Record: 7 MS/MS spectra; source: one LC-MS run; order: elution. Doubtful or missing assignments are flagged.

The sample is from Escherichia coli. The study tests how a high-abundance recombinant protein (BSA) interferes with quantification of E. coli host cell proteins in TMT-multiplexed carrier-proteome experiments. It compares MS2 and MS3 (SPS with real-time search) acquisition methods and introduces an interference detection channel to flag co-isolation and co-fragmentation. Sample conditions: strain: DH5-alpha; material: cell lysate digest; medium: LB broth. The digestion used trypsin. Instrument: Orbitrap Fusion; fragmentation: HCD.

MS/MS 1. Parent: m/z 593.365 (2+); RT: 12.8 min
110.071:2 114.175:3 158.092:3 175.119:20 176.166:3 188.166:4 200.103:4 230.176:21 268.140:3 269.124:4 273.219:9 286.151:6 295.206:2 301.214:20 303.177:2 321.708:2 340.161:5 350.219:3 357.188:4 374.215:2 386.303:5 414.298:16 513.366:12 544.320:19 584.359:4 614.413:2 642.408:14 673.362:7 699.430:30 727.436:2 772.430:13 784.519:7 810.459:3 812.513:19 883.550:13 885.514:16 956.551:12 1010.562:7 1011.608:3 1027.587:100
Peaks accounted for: 175.119 -> y1, 303.177 -> y2, 374.215 -> y3, 544.320 -> y5, 673.362 -> y6, 772.430 -> y7, 885.514 -> y8, 414.298 -> b2, 513.366 -> b3, 642.408 -> b4, 699.430 -> b5, 812.513 -> b6, 883.550 -> b7, 1011.608 -> b8, 158.092 -> y1-NH3, 286.151 -> y2-NH3, 357.188 -> y3-NH3, 386.303 -> a2, 614.413 -> a4, 784.519 -> a6, 584.359 -> precursor-H2O++, 200.103 -> int. AQ
Top hit: [+229.1629]-AIVEGLAQR (prob. 99%)
Modified residues: a TMT 6/10/11-plex tag on the N-terminus | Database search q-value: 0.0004 | Precursor neutral mass: 1184.715 Da | Cleavage: one end was not made by the enzyme

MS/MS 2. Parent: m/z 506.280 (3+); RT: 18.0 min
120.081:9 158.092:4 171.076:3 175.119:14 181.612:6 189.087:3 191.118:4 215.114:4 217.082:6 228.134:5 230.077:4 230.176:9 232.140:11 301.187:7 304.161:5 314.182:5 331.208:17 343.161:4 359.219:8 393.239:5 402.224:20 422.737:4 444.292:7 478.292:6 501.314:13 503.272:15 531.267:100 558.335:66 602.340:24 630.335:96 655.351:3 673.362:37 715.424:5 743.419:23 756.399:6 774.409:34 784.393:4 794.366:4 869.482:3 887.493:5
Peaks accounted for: 175.119 -> y1, 232.140 -> y2, 331.208 -> y3, 444.292 -> y4, 501.314 -> y5, 558.335 -> y6, 673.362 -> y7, 774.409 -> y8, 887.493 -> y9, 630.335 -> b4, 743.419 -> b5, 158.092 -> y1-NH3, 215.114 -> y2-NH3, 314.182 -> y3-NH3, 756.399 -> y8-H2O, 869.482 -> y9-H2O, 189.087 -> int. TN[+0.9840]-CO, 217.082 -> int. TN[+0.9840], 228.134 -> int. GGL, 230.077 -> int. N[+0.9840]GG, 343.161 -> int. N[+0.9840]GGL
Top hit: [+229.1629]-GDEVLTN[+0.9840]GGLVGR (prob. 99%)
Modified residues: a TMT 6/10/11-plex tag on the N-terminus and deamidation on N7 | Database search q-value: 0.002 | Precursor neutral mass: 1515.818 Da

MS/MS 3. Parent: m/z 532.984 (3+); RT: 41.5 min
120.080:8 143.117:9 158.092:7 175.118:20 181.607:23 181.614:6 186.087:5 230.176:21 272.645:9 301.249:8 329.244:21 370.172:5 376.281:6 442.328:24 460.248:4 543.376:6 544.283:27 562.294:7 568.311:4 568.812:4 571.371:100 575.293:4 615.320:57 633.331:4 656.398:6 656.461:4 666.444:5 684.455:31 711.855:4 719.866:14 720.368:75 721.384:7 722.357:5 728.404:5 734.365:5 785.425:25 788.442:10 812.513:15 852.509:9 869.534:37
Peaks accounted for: nothing assigned
Top hit: no peptide assigned
Precursor neutral mass: 1595.930 Da

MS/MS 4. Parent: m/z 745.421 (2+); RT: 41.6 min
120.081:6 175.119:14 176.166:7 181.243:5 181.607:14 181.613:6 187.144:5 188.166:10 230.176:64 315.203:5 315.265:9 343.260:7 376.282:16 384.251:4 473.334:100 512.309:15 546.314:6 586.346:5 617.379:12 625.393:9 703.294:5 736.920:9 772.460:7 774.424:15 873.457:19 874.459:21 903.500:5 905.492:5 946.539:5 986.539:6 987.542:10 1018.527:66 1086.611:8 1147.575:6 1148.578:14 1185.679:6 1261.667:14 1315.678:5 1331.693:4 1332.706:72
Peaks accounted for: 175.119 -> y1, 617.379 -> y5, 1147.575 -> y11, 343.260 -> b1, 586.346 -> b4, 873.457 -> b7, 986.539 -> b8, 315.265 -> a1, 874.459 -> b7 M+1
Top hit: [+229.1629]-LGGEATDIVVMR (prob. 80%) or something unlisted (prob. 20%)
Precursor neutral mass: 1488.827 Da

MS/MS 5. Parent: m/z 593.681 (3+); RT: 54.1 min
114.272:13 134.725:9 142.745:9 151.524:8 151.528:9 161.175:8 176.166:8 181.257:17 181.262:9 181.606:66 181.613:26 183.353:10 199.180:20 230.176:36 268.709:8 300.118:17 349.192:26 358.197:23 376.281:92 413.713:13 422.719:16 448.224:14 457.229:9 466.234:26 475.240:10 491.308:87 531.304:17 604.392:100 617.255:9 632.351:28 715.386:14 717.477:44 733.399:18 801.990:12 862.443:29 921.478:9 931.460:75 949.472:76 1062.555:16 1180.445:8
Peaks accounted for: 376.281 -> y1, 491.308 -> y2, 604.392 -> y3, 717.477 -> y4, 531.304 -> b3, 632.351 -> b4, 733.399 -> b5, 862.443 -> b6, 949.472 -> b7, 1062.555 -> b8, 715.386 -> b5-H2O, 931.460 -> b7-H2O, 921.478 -> a7
Top hit: [+229.1629]-DVSTTESLLIDK[+229.1629] (prob. 99%)
Modified residues: a TMT 6/10/11-plex tag on the N-terminus and a TMT 6/10/11-plex tag on K12 | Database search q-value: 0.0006 | Precursor neutral mass: 1778.021 Da | Cleavage: one end was not made by the enzyme

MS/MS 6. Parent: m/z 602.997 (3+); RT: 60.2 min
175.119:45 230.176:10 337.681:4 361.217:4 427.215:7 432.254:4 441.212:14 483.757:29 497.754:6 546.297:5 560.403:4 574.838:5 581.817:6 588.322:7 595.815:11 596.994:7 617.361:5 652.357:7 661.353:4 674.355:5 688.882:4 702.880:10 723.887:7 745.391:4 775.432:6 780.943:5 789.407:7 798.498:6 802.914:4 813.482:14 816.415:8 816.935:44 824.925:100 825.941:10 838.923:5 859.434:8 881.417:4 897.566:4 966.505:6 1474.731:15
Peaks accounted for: nothing assigned
Top hit: no confident match
Precursor neutral mass: 1805.969 Da

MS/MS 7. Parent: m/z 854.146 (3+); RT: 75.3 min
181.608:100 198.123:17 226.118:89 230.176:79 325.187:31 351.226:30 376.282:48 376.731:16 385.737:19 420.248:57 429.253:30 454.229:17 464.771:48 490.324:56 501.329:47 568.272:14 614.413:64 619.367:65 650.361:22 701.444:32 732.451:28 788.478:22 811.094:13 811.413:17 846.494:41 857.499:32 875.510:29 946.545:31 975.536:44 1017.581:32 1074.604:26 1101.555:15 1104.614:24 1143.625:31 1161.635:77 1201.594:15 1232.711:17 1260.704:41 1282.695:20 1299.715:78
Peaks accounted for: 376.282 -> y1, 490.324 -> y2, 619.367 -> y3, 732.451 -> y4, 846.494 -> y5, 975.536 -> y6, 1074.604 -> y7, 1299.715 -> y9, 650.361 -> y9++, 501.329 -> b3, 614.413 -> b4, 701.444 -> b5, 788.478 -> b6, 875.510 -> b7, 946.545 -> b8, 1017.581 -> b9, 1104.614 -> b10, 1161.635 -> b11, 1260.704 -> b12, 1282.695 -> y9-NH3, 857.499 -> b7-H2O, 1143.625 -> b11-H2O, 1232.711 -> a12, 198.123 -> int. PQ-CO, 226.118 -> int. PQ, 325.187 -> int. VPQ, 454.229 -> int. PQVE
Top hit: [+229.1629]-TGLLSSSAASGVPQVENLENK[+229.1629] picked at isotope +1 (prob. 99%)
Modified residues: a TMT 6/10/11-plex tag on the N-terminus and a TMT 6/10/11-plex tag on K21 | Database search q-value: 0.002 | Precursor neutral mass: 2559.416 Da (M+1 peak)